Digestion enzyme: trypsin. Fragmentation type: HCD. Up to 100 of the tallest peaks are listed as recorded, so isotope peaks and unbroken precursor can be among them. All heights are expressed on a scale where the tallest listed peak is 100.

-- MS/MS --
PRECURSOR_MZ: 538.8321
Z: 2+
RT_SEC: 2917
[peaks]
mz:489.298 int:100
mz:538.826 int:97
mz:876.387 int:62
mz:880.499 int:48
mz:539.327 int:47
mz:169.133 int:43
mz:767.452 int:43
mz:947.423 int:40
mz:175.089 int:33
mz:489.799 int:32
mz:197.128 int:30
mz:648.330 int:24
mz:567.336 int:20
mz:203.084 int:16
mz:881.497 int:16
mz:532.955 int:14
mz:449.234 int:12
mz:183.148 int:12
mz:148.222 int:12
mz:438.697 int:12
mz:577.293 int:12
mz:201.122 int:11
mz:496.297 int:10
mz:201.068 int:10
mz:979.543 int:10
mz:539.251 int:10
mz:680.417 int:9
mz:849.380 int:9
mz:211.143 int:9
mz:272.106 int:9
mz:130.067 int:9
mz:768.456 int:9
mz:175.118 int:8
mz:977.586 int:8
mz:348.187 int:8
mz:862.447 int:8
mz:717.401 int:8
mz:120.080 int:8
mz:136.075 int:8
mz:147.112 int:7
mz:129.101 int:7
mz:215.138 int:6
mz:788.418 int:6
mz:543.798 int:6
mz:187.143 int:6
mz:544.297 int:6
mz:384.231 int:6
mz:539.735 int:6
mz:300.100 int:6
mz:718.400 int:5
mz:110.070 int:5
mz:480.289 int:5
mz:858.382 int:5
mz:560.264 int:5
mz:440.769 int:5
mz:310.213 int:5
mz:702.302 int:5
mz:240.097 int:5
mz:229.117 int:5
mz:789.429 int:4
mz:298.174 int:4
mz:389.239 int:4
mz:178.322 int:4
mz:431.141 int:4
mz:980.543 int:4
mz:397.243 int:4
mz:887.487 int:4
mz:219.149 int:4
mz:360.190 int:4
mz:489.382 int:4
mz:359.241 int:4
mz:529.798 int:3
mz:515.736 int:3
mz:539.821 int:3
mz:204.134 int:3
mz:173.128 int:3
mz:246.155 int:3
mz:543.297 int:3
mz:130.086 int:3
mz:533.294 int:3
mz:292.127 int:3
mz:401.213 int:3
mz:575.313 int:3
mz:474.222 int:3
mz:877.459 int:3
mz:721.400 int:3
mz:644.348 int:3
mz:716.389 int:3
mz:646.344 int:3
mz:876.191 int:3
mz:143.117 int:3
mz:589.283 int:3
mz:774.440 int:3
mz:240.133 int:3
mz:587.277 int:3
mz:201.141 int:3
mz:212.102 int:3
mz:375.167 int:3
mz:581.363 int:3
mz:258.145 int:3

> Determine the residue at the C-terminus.
R (arginine).

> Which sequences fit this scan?
VPLSIAHLAR
Assignment confidence: very strong, 99%
Alternatives: none

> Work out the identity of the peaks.
175.118 is y1, 246.155 is y2, 359.241 is y3, 496.297 is y4, 567.336 is y5, 680.417 is y6, 767.452 is y7, 384.231 is y7(2+), 440.769 is y8(2+), 977.586 is y9, 489.298 is y9(2+), 197.128 is b2, 310.213 is b3, 397.243 is b4, 581.363 is b6, 480.289 is y9-H2O(2+), 169.133 is a2, 298.174 is int. PLS, 110.070 is imm H, 489.799 is y9(2+) isotope, 768.456 is y7 isotope

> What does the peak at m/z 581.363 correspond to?
At m/z 581.363: b6, corresponding to the first 6 residues (VPLSIA), charge 1+.

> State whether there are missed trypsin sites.
None.

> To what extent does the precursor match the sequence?
Theory gives m/z 538.8324; the error is then -0.5 ppm.